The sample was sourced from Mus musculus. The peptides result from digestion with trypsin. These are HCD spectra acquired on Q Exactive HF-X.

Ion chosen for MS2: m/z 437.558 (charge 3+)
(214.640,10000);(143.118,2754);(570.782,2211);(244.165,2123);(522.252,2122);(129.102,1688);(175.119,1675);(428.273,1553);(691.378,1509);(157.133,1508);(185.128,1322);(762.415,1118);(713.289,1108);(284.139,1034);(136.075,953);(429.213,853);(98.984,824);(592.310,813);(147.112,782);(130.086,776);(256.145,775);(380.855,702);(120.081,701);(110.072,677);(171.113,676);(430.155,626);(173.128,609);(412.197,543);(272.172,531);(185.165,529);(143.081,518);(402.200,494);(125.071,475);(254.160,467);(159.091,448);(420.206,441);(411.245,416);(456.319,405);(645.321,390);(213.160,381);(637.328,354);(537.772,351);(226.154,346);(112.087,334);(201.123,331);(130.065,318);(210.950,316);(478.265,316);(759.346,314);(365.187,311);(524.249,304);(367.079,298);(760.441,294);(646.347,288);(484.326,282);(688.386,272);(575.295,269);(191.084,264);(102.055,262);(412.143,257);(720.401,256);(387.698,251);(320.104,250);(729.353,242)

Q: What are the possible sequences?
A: GLPWQGEDPRR
Estimated probability: 99%

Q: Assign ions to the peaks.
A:
m/z 175.119: y(1)
m/z 428.273: y(3)
m/z 214.640: y(3)^2
m/z 729.353: y(6)
m/z 365.187: y(6)^2
m/z 429.213: y(7)^2
m/z 522.252: y(8)^2
m/z 570.782: y(9)^2
m/z 380.855: y(9)^3
m/z 171.113: b(2)
m/z 411.245: y(3)-17
m/z 420.206: y(7)-18^2
m/z 143.118: a(2)
m/z 254.160: internal-PR
m/z 256.145: internal-PW-28
m/z 284.139: internal-PW
m/z 412.197: internal-PWQ
m/z 430.155: internal-QGED
m/z 713.289: internal-PWQGED
m/z 102.055: imm E
m/z 112.087: imm R-17
m/z 159.091: imm W